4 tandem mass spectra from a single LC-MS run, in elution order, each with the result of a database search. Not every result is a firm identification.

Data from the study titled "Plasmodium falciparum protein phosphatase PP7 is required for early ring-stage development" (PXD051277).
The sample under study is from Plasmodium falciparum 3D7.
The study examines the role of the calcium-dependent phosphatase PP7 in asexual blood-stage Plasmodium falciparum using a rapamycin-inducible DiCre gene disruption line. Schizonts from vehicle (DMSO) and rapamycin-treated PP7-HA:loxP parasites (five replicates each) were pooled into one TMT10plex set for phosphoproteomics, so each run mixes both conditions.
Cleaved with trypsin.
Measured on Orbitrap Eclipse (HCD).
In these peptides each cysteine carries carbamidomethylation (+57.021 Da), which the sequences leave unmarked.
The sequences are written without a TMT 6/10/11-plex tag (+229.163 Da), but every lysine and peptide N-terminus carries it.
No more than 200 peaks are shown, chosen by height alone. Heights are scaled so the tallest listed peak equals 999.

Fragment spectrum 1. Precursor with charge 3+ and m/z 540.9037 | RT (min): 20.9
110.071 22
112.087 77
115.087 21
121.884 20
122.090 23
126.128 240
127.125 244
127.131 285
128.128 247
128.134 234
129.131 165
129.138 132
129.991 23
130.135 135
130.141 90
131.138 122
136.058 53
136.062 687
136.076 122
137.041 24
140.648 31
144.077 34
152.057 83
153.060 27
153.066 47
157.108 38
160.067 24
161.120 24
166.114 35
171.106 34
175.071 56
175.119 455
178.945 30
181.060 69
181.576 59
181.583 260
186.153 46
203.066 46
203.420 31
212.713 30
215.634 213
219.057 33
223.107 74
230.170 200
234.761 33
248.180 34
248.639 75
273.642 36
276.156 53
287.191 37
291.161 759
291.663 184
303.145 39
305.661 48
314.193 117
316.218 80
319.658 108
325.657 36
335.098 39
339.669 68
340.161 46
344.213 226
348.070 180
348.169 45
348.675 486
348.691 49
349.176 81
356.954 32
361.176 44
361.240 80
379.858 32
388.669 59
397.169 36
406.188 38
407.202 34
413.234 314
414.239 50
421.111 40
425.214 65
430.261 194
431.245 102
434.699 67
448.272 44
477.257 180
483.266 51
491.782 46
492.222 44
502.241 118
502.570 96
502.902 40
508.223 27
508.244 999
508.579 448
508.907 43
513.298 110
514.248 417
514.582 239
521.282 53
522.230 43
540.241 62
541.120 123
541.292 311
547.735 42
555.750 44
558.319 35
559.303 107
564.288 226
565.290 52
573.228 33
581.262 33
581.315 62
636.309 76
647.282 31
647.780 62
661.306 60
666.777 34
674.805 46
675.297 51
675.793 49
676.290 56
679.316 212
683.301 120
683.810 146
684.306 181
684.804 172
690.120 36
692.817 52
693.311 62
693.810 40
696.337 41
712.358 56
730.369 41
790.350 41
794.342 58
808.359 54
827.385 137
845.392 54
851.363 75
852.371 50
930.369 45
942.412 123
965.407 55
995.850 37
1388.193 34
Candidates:
- GGS(ph)QNGDDSYRR (secure)
Explained intensity: 54%; Species: Plasmodium falciparum
Fragment assignments:
112.087 immonium R-NH3
126.128 reporter
127.125 reporter
127.131 reporter
128.128 reporter
128.134 reporter
129.131 reporter
129.138 reporter
130.135 reporter
130.141 reporter
131.138 reporter
136.076 immonium Y
157.108 y1-H2O
166.114 y2(2+)
175.071 int DS-CO
175.119 y1
203.066 int DS
230.170 cleaved tag
287.191 b1
291.161 y4(2+)
291.663 y4(2+)+i
314.193 y2-NH3
316.218 a2
339.669 y5-H2O(2+)
340.161 y5-NH3(2+)
344.213 b2
348.675 y5(2+)
349.176 y5(2+)+i
406.188 y6(2+)
407.202 int SYR
413.234 b3-H3PO4
414.239 b3-H3PO4+i
434.699 y7(2+)
477.257 y3-NH3
508.244 precursor-H3PO4(3+)
508.579 precursor-H3PO4(3+)+i
522.230 int DSYR
555.750 y9(2+)
564.288 y4-NH3
565.290 y4-NH3+i
581.315 y4
674.805 b11-H3PO4(2+)
679.316 y5-NH3
696.337 y5
712.358 b6-H3PO4
794.342 y6-NH3
827.385 b7-H3PO4
851.363 y7-NH3
852.371 y7-NH3+i
942.412 b8-H3PO4
965.407 y8-NH3

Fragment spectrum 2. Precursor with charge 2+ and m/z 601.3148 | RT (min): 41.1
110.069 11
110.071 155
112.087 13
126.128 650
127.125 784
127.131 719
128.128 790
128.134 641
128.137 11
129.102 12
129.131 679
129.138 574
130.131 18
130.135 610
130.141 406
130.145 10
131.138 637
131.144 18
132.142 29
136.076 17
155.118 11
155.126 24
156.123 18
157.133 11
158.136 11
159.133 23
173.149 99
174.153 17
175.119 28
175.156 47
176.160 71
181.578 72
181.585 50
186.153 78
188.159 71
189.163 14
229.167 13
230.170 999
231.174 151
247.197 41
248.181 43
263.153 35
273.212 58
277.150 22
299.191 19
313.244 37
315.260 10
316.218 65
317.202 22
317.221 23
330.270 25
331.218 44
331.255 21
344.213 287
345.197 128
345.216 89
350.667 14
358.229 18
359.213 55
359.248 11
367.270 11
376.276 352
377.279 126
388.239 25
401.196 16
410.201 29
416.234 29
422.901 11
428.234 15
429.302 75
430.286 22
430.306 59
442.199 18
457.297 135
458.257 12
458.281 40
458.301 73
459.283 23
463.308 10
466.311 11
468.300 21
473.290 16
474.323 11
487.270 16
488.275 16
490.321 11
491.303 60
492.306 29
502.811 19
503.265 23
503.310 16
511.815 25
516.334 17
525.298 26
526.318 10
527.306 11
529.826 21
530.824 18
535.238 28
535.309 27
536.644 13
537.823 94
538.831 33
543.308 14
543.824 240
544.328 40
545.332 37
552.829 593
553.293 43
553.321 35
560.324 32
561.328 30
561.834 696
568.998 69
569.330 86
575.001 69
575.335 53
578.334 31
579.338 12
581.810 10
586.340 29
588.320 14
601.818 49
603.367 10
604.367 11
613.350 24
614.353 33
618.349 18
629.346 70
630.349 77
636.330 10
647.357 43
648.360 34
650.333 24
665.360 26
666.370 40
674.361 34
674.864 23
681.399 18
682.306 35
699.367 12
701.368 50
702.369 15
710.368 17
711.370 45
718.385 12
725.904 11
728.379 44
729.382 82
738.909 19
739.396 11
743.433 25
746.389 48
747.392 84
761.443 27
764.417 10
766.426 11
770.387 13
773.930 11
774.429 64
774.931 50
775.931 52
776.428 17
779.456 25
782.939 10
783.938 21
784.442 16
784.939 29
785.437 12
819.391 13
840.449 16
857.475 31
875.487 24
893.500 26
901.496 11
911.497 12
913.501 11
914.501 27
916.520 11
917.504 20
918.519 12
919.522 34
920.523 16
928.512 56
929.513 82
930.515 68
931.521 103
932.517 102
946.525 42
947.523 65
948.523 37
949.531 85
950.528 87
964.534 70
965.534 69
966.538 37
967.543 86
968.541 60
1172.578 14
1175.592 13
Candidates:
- GGLS(ph)SDK (favoured)
- GGLSS(ph)DK (outside chance)
Species: Plasmodium falciparum
Fragment assignments for the leading candidate:
126.128 reporter
127.125 reporter
127.131 reporter
128.128 reporter
128.134 reporter
128.137 reporter
129.131 reporter
129.138 reporter
130.131 reporter
130.135 reporter
130.141 reporter
130.145 reporter
131.138 reporter
131.144 reporter
132.142 reporter+i
230.170 cleaved tag
231.174 cleaved tag+i
316.218 a2
317.221 a2+i
344.213 b2
345.216 b2+i
359.248 y1-NH3
376.276 y1
377.279 y1+i
429.302 a3
457.297 b3
458.301 b3+i
473.290 y2-H2O
491.303 y2
492.306 y2+i
526.318 b4-H3PO4
560.324 y3-H2O
578.334 y3
579.338 y3+i
613.350 b5-H3PO4
647.357 y4-H3PO4
648.360 y4-H3PO4+i
728.379 b6-H3PO4

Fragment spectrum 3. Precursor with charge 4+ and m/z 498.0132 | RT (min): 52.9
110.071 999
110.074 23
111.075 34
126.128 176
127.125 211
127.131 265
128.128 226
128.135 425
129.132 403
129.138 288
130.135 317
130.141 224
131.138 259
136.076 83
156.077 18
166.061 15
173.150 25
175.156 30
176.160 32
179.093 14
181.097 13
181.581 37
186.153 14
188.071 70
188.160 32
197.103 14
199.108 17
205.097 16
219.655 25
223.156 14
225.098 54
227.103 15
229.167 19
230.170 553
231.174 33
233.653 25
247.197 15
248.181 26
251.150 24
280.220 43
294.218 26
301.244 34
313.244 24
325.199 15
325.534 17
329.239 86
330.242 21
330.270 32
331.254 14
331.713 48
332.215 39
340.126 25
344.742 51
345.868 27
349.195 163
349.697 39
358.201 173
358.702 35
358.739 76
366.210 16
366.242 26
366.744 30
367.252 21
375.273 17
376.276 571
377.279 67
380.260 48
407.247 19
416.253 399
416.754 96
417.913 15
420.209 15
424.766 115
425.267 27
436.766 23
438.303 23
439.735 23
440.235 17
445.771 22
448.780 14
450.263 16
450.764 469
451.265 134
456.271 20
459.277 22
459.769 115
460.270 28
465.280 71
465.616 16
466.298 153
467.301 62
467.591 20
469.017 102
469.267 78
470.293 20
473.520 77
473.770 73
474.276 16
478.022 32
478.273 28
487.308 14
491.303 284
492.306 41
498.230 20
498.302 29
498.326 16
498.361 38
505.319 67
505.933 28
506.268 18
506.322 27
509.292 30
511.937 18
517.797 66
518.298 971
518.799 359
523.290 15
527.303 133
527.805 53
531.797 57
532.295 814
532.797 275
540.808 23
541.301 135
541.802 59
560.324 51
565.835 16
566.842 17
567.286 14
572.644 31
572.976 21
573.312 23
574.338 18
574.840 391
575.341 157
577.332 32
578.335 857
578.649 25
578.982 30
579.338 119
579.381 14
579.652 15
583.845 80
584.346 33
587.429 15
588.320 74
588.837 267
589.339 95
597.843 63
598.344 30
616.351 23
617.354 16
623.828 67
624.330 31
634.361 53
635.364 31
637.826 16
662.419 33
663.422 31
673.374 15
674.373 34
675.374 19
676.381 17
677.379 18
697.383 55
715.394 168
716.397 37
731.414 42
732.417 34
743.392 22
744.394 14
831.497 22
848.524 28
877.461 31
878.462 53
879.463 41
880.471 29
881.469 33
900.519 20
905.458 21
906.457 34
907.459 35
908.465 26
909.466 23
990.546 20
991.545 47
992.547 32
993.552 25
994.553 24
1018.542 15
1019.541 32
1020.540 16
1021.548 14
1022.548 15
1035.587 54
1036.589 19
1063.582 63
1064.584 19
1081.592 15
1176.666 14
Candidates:
- KEDS(ph)YIHSDK (secure)
Explained intensity: 62%; Species: Plasmodium falciparum
Fragment assignments:
110.071 immonium H
111.075 immonium H+i
126.128 reporter
127.125 reporter
127.131 reporter
128.128 reporter
128.135 reporter
129.132 reporter
129.138 reporter
130.135 reporter
130.141 reporter
131.138 reporter
136.076 immonium Y
197.103 int HS-CO
223.156 int IH-CO
225.098 int HS
230.170 cleaved tag
231.174 cleaved tag+i
251.150 int IH
294.218 b1(2+)
340.126 int HSD
349.195 y4-H2O(2+)
349.697 y4-H2O(2+)+i
358.201 y4(2+)
358.702 y4(2+)+i
358.739 b2(2+)
376.276 y1
377.279 y1+i
407.247 b3-H2O(2+)
416.253 b3(2+)
416.754 b3(2+)+i
450.764 b4-H3PO4(2+)
451.265 b4-H3PO4(2+)+i
473.520 precursor-H3PO4(4+)
473.770 precursor-H3PO4(4+)+i
491.303 y2
492.306 y2+i
532.295 b5-H3PO4(2+)
532.797 b5-H3PO4(2+)+i
560.324 y3-H2O
578.335 y3
579.338 y3+i
587.429 b1
588.837 b6-H3PO4(2+)
589.339 b6-H3PO4(2+)+i
637.826 b6(2+)
697.383 y4-H2O
715.394 y4
716.397 y4+i
831.497 b3
900.519 b4-H3PO4
991.545 y6
992.547 y6+i
993.552 y6+2i
994.553 y6+3i
1063.582 b5-H3PO4
1064.584 b5-H3PO4+i
1176.666 b6-H3PO4

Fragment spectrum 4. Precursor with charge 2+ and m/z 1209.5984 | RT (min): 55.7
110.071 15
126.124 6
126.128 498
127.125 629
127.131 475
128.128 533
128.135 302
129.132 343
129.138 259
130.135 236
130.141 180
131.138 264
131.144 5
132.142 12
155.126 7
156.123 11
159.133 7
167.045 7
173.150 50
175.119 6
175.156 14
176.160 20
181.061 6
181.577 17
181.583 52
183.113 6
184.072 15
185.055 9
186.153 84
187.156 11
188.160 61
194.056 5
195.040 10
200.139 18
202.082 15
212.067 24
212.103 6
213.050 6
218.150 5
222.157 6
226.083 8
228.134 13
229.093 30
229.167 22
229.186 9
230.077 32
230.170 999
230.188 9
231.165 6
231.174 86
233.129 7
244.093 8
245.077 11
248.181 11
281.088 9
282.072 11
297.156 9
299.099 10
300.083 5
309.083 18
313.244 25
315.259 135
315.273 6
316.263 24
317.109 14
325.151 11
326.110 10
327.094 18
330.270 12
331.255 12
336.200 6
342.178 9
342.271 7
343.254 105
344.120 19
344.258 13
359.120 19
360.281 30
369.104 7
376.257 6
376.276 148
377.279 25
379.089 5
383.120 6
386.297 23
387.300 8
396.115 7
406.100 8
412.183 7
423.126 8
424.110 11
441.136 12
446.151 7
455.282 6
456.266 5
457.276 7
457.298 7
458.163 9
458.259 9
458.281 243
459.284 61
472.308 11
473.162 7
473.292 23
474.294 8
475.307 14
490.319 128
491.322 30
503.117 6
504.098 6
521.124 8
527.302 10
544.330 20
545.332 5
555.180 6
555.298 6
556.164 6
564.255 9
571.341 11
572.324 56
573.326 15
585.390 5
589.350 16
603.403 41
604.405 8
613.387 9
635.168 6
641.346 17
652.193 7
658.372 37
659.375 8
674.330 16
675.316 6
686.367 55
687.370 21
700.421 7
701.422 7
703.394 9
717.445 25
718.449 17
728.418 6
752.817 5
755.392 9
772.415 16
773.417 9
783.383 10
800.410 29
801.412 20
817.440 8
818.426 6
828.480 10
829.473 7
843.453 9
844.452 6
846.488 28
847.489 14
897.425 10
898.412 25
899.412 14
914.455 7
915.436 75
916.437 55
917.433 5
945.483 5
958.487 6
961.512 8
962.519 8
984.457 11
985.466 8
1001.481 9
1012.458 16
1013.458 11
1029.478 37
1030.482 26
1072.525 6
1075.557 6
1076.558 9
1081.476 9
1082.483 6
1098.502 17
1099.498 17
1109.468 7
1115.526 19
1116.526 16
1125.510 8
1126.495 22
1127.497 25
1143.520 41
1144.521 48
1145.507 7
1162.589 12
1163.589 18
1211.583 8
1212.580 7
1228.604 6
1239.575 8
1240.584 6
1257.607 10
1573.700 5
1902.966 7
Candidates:
- IDNNNDNNISNDENINK (secure)
Explained intensity: 83%; Species: Plasmodium falciparum
Fragment assignments:
126.124 reporter
126.128 reporter
127.125 reporter
127.131 reporter
128.128 reporter
128.135 reporter
129.132 reporter
129.138 reporter
130.135 reporter
130.141 reporter
131.138 reporter
131.144 reporter
132.142 reporter+i
230.170 cleaved tag
231.174 cleaved tag+i
299.099 int SND-H2O
315.259 a1
316.263 a1+i
317.109 int SND
342.178 int NNI
343.254 b1
344.120 int DNN
344.258 b1+i
359.120 int NDE
376.276 y1
377.279 y1+i
446.151 int SNDE
458.163 int DNNN
458.281 b2
459.284 b2+i
472.308 y2-H2O
473.162 int NDEN
473.292 y2-NH3
474.294 y2-NH3+i
490.319 y2
491.322 y2+i
544.330 a3
545.332 a3+i
555.298 b3-NH3
572.324 b3
573.326 b3+i
585.390 y3-H2O
603.403 y3
604.405 y3+i
658.372 a4
659.375 a4+i
686.367 b4
687.370 b4+i
700.421 y4-NH3
717.445 y4
718.449 y4+i
772.415 a5
773.417 a5+i
783.383 b5-NH3
800.410 b5
801.412 b5+i
828.480 y5-H2O
846.488 y5
847.489 y5+i
897.425 b6-H2O
898.412 b6-NH3
899.412 b6-NH3+i
915.436 b6
916.437 b6+i
917.433 b6+2i
961.512 y6
962.519 y6+i
1001.481 a7
1012.458 b7-NH3
1013.458 b7-NH3+i
1029.478 b7
1030.482 b7+i
1075.557 y7
1115.526 a8
1116.526 a8+i
1125.510 b8-H2O
1126.495 b8-NH3
1127.497 b8-NH3+i
1143.520 b8
1144.521 b8+i
1162.589 y8
1239.575 b9-NH3
1240.584 b9-NH3+i